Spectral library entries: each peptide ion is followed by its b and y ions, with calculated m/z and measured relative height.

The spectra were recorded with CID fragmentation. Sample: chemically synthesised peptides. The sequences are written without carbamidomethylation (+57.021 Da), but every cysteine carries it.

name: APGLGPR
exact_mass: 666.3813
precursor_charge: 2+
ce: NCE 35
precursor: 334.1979
ions:
  - [169.097, 11, "b2+"]
  - [175.119, 2, "y1+"]
  - [226.119, 3, "b3+"]
  - [250.153, 2, "y5++"]
  - [272.172, 3, "y2+"]
  - [298.679, 100, "y6++"]
  - [329.193, 18, "y3+"]
  - [339.203, 3, "b4+"]
  - [396.224, 1, "b5+"]
  - [442.277, 8, "y4+"]
  - [499.299, 39, "y5+"]
  - [596.352, 3, "y6+"]

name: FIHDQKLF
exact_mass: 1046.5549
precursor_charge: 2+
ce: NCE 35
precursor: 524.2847
ions:
  - [166.086, 12, "y1+"]
  - [257.126, 2, "b4++"]
  - [261.160, 7, "b2+"]
  - [279.170, 11, "y2+"]
  - [385.203, 11, "b6++"]
  - [394.208, 100, "y6++"]
  - [398.219, 14, "b3+"]
  - [407.265, 3, "y3+"]
  - [441.745, 90, "b7++"]
  - [450.751, 17, "y7++"]
  - [513.246, 12, "b4+"]
  - [535.324, 6, "y4+"]
  - [641.304, 4, "b5+"]
  - [650.351, 12, "y5+"]
  - [769.399, 21, "b6+"]
  - [787.410, 23, "y6+"]
  - [882.483, 13, "b7+"]
  - [900.494, 1, "y7+"]

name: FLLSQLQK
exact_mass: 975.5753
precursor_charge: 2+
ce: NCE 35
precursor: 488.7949
ions:
  - [147.113, 3, "y1+"]
  - [258.661, 2, "y4++"]
  - [261.160, 58, "b2+"]
  - [275.171, 3, "y2+"]
  - [358.719, 6, "y6++"]
  - [374.244, 13, "b3+"]
  - [388.255, 4, "y3+"]
  - [461.276, 7, "b4+"]
  - [516.314, 6, "y4+"]
  - [589.334, 2, "b5+"]
  - [603.346, 52, "y5+"]
  - [702.419, 4, "b6+"]
  - [716.430, 100, "y6+"]
  - [829.514, 4, "y7+"]
  - [830.477, 14, "b7+"]

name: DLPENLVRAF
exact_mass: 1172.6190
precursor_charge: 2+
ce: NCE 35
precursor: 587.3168
ions:
  - [229.118, 2, "b2+"]
  - [237.123, 5, "y2+"]
  - [393.224, 10, "y3+"]
  - [455.214, 2, "b4+"]
  - [469.259, 7, "b8++"]
  - [473.261, 100, "y8++"]
  - [492.293, 7, "y4+"]
  - [504.777, 14, "b9++"]
  - [569.257, 3, "b5+"]
  - [605.377, 1, "y5+"]
  - [682.341, 4, "b6+"]
  - [719.420, 2, "y6+"]
  - [781.409, 5, "b7+"]
  - [937.510, 11, "b8+"]
  - [945.515, 6, "y8+"]
  - [1008.547, 7, "b9+"]

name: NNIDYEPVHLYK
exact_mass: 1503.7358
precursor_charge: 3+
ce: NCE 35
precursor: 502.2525
ions:
  - [212.134, 7, "y3++"]
  - [229.093, 18, "b2+"]
  - [280.663, 2, "y4++"]
  - [342.177, 16, "b3+"]
  - [378.724, 10, "y6++"]
  - [423.260, 3, "y3+"]
  - [443.245, 5, "y7++"]
  - [457.204, 2, "b4+"]
  - [524.777, 18, "y8++"]
  - [560.319, 2, "y4+"]
  - [582.290, 95, "y9++"]
  - [620.267, 1, "b5+"]
  - [638.832, 100, "y10++"]
  - [695.854, 9, "y11++"]
  - [756.440, 7, "y6+"]
  - [885.483, 1, "y7+"]

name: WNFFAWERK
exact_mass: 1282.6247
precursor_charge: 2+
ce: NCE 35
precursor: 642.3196
ions:
  - [301.130, 43, "b2+"]
  - [303.214, 37, "y2+"]
  - [418.724, 6, "y6++"]
  - [432.257, 22, "y3+"]
  - [448.198, 33, "b3+"]
  - [492.259, 43, "y7++"]
  - [549.280, 29, "y8++"]
  - [569.267, 6, "b8++"]
  - [595.266, 6, "b4+"]
  - [618.336, 55, "y4+"]
  - [666.303, 8, "b5+"]
  - [689.373, 78, "y5+"]
  - [836.441, 100, "y6+"]
  - [852.383, 4, "b6+"]
  - [981.425, 14, "b7+"]
  - [983.510, 96, "y7+"]
  - [1097.553, 10, "y8+"]
  - [1137.526, 16, "b8+"]

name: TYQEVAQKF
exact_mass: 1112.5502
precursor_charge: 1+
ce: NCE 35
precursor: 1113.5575
ions:
  - [393.177, 18, "b3+"]
  - [422.240, 12, "y3+"]
  - [493.277, 53, "y4+"]
  - [522.219, 47, "b4+"]
  - [592.345, 46, "y5+"]
  - [621.288, 74, "b5+"]
  - [692.325, 100, "b6+"]
  - [721.388, 22, "y6+"]
  - [820.384, 67, "b7+"]
  - [849.446, 27, "y7+"]
  - [948.479, 19, "b8+"]
  - [1012.510, 5, "y8+"]

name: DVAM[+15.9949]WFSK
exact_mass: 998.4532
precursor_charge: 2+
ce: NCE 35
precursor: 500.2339
ions:
  - [147.113, 1, "y1+"]
  - [215.103, 22, "b2+"]
  - [234.145, 7, "y2+"]
  - [286.140, 4, "b3+"]
  - [381.213, 5, "y3+"]
  - [393.186, 21, "y6++"]
  - [433.175, 6, "b4+"]
  - [442.720, 3, "y7++"]
  - [567.293, 12, "y4+"]
  - [619.254, 3, "b5+"]
  - [714.328, 12, "y5+"]
  - [766.323, 9, "b6+"]
  - [785.365, 100, "y6+"]
  - [853.355, 6, "b7+"]

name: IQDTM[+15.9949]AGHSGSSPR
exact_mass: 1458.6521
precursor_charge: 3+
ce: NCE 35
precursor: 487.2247
ions:
  - [242.150, 8, "b2+"]
  - [357.177, 2, "b3+"]
  - [428.207, 1, "y9++"]
  - [501.725, 2, "y10++"]
  - [552.249, 7, "y11++"]
  - [590.289, 2, "y6+"]
  - [609.762, 100, "y12++"]
  - [673.791, 8, "y13++"]

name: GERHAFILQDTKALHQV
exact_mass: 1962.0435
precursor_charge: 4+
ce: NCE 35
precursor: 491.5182
ions:
  - [240.619, 2, "b4++"]
  - [246.145, 4, "y2+"]
  - [276.138, 9, "b5++"]
  - [284.166, 2, "y5++"]
  - [343.172, 1, "b3+"]
  - [348.214, 2, "y6++"]
  - [349.672, 22, "b6++"]
  - [351.526, 1, "b9+++"]
  - [383.204, 8, "y3+"]
  - [389.868, 19, "b10+++"]
  - [398.737, 79, "y7++"]
  - [406.214, 17, "b7++"]
  - [422.579, 3, "y11+++"]
  - [423.551, 1, "b11+++"]
  - [456.251, 2, "y8++"]
  - [462.756, 100, "b8++"]
  - [471.601, 11, "y12+++"]
  - [480.231, 14, "b4+"]
  - [520.280, 8, "y9++"]
  - [526.785, 16, "b9++"]
  - [527.623, 3, "b14+++"]
  - [551.268, 12, "b5+"]
  - [567.325, 22, "y5+"]
  - [573.309, 34, "b15+++"]
  - [576.822, 21, "y10++"]
  - [584.299, 79, "b10++"]
  - [593.000, 2, "y15+++"]
  - [615.995, 6, "b16+++"]
  - [633.364, 28, "y11++"]
  - [634.823, 11, "b11++"]
  - [636.015, 2, "y16+++"]
  - [695.420, 4, "y6+"]
  - [698.337, 12, "b6+"]
  - [698.870, 5, "b12++"]
  - [706.898, 13, "y12++"]
  - [734.389, 2, "b13++"]
  - [742.417, 3, "y13++"]
  - [790.931, 3, "b14++"]
  - [796.468, 1, "y7+"]
  - [811.421, 12, "b7+"]
  - [924.505, 4, "b8+"]

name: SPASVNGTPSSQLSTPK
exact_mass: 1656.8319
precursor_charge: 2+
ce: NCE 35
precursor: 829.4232
ions:
  - [244.166, 3, "y2+"]
  - [256.129, 2, "b3+"]
  - [343.161, 4, "b4+"]
  - [345.213, 2, "y3+"]
  - [424.230, 14, "y8++"]
  - [432.245, 4, "y4+"]
  - [442.230, 5, "b5+"]
  - [545.329, 5, "y5+"]
  - [556.273, 8, "b6+"]
  - [608.812, 2, "y12++"]
  - [613.294, 3, "b7+"]
  - [658.346, 1, "y13++"]
  - [673.388, 2, "y6+"]
  - [701.862, 3, "y14++"]
  - [714.342, 12, "b8+"]
  - [737.381, 2, "y15++"]
  - [760.420, 3, "y7+"]
  - [785.907, 7, "y16++"]
  - [811.394, 81, "b9+"]
  - [847.452, 3, "y8+"]
  - [898.427, 1, "b10+"]
  - [944.505, 100, "y9+"]
  - [1045.552, 11, "y10+"]
  - [1102.574, 32, "y11+"]
  - [1113.517, 3, "b12+"]
  - [1216.617, 48, "y12+"]
  - [1226.601, 2, "b13+"]
  - [1313.633, 2, "b14+"]
  - [1315.685, 8, "y13+"]
  - [1402.717, 3, "y14+"]
  - [1414.681, 8, "b15+"]
  - [1473.754, 2, "y15+"]

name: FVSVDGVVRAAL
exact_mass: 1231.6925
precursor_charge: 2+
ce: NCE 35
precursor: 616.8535
ions:
  - [203.139, 2, "y2+"]
  - [247.144, 9, "b2+"]
  - [274.176, 3, "y3+"]
  - [334.176, 4, "b3+"]
  - [400.735, 1, "y8++"]
  - [430.277, 21, "y4+"]
  - [433.245, 3, "b4+"]
  - [450.269, 1, "y9++"]
  - [480.269, 8, "b9++"]
  - [493.785, 10, "y10++"]
  - [515.788, 25, "b10++"]
  - [529.346, 25, "y5+"]
  - [543.319, 10, "y11++"]
  - [548.271, 11, "b5+"]
  - [551.306, 100, "b11++"]
  - [605.293, 3, "b6+"]
  - [628.414, 4, "y6+"]
  - [685.436, 19, "y7+"]
  - [704.361, 5, "b7+"]
  - [800.462, 26, "y8+"]
  - [803.430, 8, "b8+"]
  - [899.531, 6, "y9+"]
  - [959.531, 13, "b9+"]
  - [986.563, 38, "y10+"]
  - [1030.568, 9, "b10+"]
  - [1085.631, 2, "y11+"]
  - [1101.605, 4, "b11+"]

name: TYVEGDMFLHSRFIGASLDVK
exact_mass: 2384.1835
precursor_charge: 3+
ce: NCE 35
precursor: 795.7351
ions:
  - [246.181, 8, "y2+"]
  - [265.118, 10, "b2+"]
  - [364.187, 5, "b3+"]
  - [474.292, 1, "y4+"]
  - [475.271, 2, "y9++"]
  - [493.229, 5, "b4+"]
  - [550.251, 1, "b5+"]
  - [553.322, 2, "y10++"]
  - [561.324, 2, "y5+"]
  - [597.268, 10, "b10++"]
  - [632.361, 2, "y6+"]
  - [640.784, 2, "b11++"]
  - [665.278, 15, "b6+"]
  - [689.383, 9, "y7+"]
  - [718.835, 6, "b12++"]
  - [721.909, 12, "y13++"]
  - [802.467, 1, "y8+"]
  - [848.911, 11, "b14++"]
  - [860.964, 16, "y15++"]
  - [912.941, 3, "b16++"]
  - [918.477, 11, "y16++"]
  - [943.387, 4, "b8+"]
  - [946.988, 55, "y17++"]
  - [949.535, 4, "y9+"]
  - [956.457, 3, "b17++"]
  - [1011.509, 73, "y18++"]
  - [1012.999, 31, "b18++"]
  - [1061.043, 100, "y19++"]
  - [1070.512, 76, "b19++"]
  - [1105.636, 2, "y10+"]
  - [1120.046, 11, "b20++"]
  - [1142.575, 3, "y20++"]
  - [1193.530, 4, "b10+"]
  - [1280.562, 1, "b11+"]